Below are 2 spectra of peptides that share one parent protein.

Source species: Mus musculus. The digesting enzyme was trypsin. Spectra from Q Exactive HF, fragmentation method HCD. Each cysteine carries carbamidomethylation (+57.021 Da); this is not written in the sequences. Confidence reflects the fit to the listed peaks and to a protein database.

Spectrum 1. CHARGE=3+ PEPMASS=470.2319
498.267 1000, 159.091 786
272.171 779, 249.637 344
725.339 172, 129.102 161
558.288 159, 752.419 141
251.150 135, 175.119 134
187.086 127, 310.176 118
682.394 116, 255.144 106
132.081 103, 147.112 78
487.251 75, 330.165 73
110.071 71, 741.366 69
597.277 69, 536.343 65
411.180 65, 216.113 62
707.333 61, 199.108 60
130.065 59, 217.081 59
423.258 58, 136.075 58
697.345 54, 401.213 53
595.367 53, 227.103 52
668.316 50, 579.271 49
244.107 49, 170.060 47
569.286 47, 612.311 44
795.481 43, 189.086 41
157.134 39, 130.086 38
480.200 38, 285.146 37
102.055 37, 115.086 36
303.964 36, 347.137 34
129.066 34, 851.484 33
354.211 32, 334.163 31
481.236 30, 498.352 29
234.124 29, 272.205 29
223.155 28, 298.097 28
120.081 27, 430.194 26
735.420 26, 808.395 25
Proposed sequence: LHCSVAGWPEPR (very strong, 99%)
Fragment assignments:
102.055: imm. E
110.071: imm. H
129.066: internal-AG
159.091: imm. W
175.119: y1
199.108: internal-PE-CO
216.113: internal-GW-CO
223.155: a2
227.103: internal-PE
244.107: internal-GW
249.637: y4++
251.150: b2
255.144: y2-NH3
272.171: y2
298.097: internal-HC
334.163: y5-NH3++
347.137: internal-CSV
401.213: y3
411.180: b3
480.200: b4-H2O
481.236: y4-NH3
498.267: y4
569.286: a5
579.271: b5-H2O
597.277: b5
668.316: b6
697.345: a7
707.333: b7-H2O
725.339: b7
741.366: y6

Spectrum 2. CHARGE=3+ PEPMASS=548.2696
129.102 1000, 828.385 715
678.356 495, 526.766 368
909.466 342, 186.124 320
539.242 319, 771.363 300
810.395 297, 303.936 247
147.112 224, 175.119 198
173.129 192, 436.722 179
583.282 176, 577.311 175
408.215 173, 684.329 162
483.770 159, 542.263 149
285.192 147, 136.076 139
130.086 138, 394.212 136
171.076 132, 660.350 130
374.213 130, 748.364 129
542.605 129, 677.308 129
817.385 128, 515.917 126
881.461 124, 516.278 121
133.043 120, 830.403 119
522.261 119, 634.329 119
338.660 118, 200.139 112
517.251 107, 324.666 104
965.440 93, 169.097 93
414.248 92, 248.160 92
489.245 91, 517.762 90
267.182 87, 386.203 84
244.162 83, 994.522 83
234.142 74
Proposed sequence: RSAVYTHGSTAYSSR (very strong, 99%)
Fragment assignments:
136.076: imm. Y
175.119: y1
408.215: b7++
414.248: b4
436.722: b8++
542.263: p-H2O+++
577.311: b5
583.282: y5
660.350: b6-H2O
678.356: b6
684.329: y6
771.363: y7
828.385: y8
965.440: y9

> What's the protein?
Myomesin-1 (Myom1, Q62234).